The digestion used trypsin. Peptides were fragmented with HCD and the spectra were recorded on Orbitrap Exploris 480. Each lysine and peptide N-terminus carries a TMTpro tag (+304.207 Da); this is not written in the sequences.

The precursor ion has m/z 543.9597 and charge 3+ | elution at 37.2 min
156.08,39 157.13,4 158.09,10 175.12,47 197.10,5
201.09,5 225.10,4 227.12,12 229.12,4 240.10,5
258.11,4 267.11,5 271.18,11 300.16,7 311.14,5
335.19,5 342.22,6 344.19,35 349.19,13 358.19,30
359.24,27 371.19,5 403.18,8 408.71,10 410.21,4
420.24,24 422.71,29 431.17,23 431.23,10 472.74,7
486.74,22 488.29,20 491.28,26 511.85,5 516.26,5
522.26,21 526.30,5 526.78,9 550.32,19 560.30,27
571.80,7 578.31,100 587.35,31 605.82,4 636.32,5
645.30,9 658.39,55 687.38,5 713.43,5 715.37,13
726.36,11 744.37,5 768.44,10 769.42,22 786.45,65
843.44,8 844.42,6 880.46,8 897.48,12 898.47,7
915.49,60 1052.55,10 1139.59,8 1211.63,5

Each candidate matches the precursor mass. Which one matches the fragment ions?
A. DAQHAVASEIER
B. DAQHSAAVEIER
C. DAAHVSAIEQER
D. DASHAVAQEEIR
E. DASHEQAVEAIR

E

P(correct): 0.99
Assignments: 578.31 b3+, 786.45 y7+, 915.49 y8+, 658.39 y6+, 175.12 y1+, 587.35 y5+, 358.19 b4++, 422.71 b5++, 359.24 y3+, 560.30 b3-H2O+, 491.28 b2+, 420.24 b1+, 486.74 b6++, 769.42 y7-NH3+, 522.26 b7++, 488.29 y4+, 550.32 a3+, 349.19 b4-H2O++, 715.37 b4+, 897.48 y8-H2O+, 271.18 y2-NH3+, 158.09 y1-NH3+, 768.44 y7-H2O+, 1052.55 y9+, 526.78 y9++, 1139.59 y10+, 571.80 b8++, 300.16 internal AVE, 898.47 y8-NH3+, 844.42 b5+, 342.22 y3-NH3+, 267.11 internal HE, 636.32 b9++, 687.38 a4+, 371.19 internal AVEA, 240.10 internal EQ-H2O, 201.09 internal EA, 197.10 internal SH-CO, 258.11 internal EQ, 229.12 internal VE, 605.82 y11++, 225.10 internal SH